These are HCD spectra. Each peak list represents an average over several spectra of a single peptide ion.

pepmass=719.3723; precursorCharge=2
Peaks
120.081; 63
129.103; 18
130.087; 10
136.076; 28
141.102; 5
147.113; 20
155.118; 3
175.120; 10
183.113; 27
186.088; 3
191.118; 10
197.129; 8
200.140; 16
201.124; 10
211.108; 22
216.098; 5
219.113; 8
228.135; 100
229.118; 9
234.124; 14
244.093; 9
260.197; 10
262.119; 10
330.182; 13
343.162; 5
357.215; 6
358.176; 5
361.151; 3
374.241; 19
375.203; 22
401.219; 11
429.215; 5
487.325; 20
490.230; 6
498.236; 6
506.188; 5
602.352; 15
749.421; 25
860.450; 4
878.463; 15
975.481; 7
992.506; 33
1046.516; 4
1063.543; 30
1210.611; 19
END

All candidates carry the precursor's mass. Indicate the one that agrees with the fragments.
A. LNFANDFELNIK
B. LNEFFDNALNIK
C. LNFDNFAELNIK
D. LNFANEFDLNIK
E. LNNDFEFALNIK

Option D. How many b and y ions does each candidate match? 10 for A, 6 for B, 9 for C, 12 for D and 6 for E.

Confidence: 0.99
Fragment assignments:
ion	m/z
imm. F	120.08
y1-H2O	129.10
y1-NH3	130.09
y1	147.11
int. AN	186.09
int. FA-CO	191.12
a2	200.14
int. DL-CO	201.12
b2-NH3	211.11
int. NE-CO	216.10
int. FA	219.11
b2	228.14
int. DL	229.12
int. NF-CO	234.12
int. NE	244.09
y2	260.20
int. NF	262.12
int. DLN	343.16
y3-NH3	357.22
b3-NH3	358.18
y3	374.24
b3	375.20
b4-NH3	429.22
y4	487.33
int. FDLN	490.23
int. NEFD	506.19
y5	602.35
y6	749.42
y7-H2O	860.45
y7	878.46
y8-NH3	975.48
y8	992.51
y9	1063.54
y10	1210.61